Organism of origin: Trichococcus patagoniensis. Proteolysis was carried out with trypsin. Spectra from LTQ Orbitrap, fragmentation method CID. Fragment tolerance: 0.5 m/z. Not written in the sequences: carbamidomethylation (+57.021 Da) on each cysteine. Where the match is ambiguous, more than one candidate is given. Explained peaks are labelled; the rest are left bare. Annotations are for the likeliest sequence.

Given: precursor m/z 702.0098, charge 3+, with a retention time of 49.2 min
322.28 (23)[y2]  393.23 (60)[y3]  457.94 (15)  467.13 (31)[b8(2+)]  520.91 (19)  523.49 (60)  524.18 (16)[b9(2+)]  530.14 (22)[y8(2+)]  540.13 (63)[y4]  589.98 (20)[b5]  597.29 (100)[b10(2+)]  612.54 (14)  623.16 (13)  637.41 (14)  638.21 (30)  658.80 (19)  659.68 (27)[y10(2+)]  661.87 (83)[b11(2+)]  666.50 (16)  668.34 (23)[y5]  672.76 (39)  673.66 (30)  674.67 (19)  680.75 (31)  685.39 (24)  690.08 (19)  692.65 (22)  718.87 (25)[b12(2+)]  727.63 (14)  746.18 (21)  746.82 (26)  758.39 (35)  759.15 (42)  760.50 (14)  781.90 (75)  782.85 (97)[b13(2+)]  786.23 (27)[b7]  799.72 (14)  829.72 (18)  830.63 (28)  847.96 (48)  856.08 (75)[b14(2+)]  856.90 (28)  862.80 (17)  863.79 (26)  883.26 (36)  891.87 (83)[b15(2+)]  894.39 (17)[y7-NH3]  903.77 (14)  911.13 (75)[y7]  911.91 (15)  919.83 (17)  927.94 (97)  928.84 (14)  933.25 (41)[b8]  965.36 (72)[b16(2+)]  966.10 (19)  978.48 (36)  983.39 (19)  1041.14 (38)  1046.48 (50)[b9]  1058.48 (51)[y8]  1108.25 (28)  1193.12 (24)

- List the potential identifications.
  DRFGNPVFLFENQFAM(ox)R [very high]

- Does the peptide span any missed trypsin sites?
  1 altogether: after R2.

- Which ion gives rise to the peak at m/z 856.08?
  m/z 856.08: b14(2+), the first 14 residues (DRFGNPVFLFENQF), charge 2+.